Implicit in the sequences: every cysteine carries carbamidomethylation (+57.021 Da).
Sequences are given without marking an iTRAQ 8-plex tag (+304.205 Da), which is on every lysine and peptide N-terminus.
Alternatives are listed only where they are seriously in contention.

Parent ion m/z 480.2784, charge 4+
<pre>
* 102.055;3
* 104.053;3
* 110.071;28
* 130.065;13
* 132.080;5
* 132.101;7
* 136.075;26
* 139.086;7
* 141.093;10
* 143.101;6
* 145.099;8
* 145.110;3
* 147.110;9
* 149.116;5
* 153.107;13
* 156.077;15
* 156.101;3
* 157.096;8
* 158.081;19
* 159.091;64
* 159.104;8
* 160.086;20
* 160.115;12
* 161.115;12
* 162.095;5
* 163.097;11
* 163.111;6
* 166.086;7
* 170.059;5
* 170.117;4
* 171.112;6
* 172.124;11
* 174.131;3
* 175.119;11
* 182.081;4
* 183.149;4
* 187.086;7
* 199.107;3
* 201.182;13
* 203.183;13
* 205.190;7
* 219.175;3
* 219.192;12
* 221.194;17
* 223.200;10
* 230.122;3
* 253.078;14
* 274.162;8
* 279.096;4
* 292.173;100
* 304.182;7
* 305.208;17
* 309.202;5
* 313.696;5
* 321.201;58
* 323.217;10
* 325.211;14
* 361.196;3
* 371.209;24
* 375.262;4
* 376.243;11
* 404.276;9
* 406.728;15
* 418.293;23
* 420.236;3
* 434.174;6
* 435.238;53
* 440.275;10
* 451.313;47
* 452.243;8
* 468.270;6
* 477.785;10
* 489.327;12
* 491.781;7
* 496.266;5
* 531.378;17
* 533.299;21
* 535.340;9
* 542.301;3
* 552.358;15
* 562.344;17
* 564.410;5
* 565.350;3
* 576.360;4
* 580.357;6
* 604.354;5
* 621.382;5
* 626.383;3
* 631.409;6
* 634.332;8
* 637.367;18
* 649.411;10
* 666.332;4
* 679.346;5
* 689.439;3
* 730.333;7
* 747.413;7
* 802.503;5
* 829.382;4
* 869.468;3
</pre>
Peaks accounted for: 451.313 y1 +K, 552.358 y2 +T, 649.411 y3 +P, 325.211 y3++, 376.243 b1 +A, 489.327 b2 +L, 626.383 b3 +H, 313.696 b3++, 371.209 b4++ +D, 406.728 b5++ +A, 869.468 b6 +G, 435.238 b6++, 491.781 b7++ +L, 542.301 b8++ +T, 533.299 b8-H2O++, 110.071 immonium H, 159.091 immonium W, 305.208 cleaved tag
Interpretation: ALHDAGLTWPTK - very strong
Modifications: only the fixed ones
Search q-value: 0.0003
Protein: Alpha-mannosidase (C7M84_021358, A0A3R7QZR3)
Protein positions: 365-376
Taxon: Penaeus vannamei
Observed mass: 1917.084 Da

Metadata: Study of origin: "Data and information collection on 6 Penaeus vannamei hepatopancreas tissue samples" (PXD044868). Sample organism: Penaeus vannamei. The proteins underwent trypsin digestion. The instrument in this experiment was Q Exactive HF.